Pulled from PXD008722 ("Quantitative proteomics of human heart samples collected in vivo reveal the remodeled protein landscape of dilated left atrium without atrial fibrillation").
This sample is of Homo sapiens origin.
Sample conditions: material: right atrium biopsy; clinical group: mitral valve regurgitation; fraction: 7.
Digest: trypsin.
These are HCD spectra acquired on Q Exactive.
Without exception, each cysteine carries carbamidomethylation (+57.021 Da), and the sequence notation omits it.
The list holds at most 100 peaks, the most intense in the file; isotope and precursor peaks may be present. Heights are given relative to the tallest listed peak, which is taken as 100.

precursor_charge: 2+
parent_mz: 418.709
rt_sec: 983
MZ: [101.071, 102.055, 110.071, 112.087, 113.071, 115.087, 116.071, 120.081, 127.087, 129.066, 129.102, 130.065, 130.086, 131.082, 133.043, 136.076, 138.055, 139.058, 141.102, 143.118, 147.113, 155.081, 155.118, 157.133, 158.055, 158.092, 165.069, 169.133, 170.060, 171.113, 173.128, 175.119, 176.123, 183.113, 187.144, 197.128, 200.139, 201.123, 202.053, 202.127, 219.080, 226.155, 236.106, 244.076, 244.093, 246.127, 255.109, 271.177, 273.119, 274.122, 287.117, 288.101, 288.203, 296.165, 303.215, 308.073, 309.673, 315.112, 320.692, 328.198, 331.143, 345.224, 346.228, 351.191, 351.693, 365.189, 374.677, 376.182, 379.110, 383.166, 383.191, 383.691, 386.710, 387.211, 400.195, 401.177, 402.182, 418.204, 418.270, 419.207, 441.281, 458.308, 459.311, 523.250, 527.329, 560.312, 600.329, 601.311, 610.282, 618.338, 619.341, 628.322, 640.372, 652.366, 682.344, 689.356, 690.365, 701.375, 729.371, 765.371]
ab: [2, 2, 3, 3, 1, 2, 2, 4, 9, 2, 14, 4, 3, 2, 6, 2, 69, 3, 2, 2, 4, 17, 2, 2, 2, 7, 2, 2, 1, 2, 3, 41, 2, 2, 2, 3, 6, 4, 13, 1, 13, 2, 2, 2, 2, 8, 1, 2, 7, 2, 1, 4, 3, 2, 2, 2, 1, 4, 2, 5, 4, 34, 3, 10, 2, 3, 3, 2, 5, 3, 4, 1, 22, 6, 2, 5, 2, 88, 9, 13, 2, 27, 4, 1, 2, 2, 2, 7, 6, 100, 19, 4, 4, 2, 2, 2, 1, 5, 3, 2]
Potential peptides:
* AM[+15.9949]CIGLR (99%)
PTMs: oxidation on M2
Theoretical neutral mass: 835.4044 Da
Bond coverage: 6 of 6
Observed mass: 835.403 Da
Stretches of unproven order: none
Peak labels: 112.09 imm. R-NH3; 133.04 imm. C(cam); 143.12 IG-CO internal; 155.08 b2-CH4SO; 158.09 y1-NH3; 171.11 IG internal; 175.12 y1; 176.12 y1 isotope; 219.08 b2; 246.13 CI-CO internal; 271.18 y2-NH3; 274.12 CI internal; 288.20 y2; 308.07 M[+15.9949]C internal; 309.67 y5++; 315.11 b3-CH4SO; 328.20 y3-NH3; 331.14 CIG internal; 345.22 y3; 346.23 y3 isotope; 351.19 y6-CH4SO++; 351.69 y6-CH4SO++ isotope; 374.68 y6-NH3++; 379.11 b3; 383.19 y6++; 383.69 y6++ isotope; 386.71 precursor-CH4SO++; 387.21 precursor-CH4SO++ isotope; 441.28 y4-NH3; 458.31 y4; 459.31 y4 isotope; 601.31 y5-NH3; 618.34 y5; 619.34 y5 isotope; 701.38 y6-CH4SO; 765.37 y6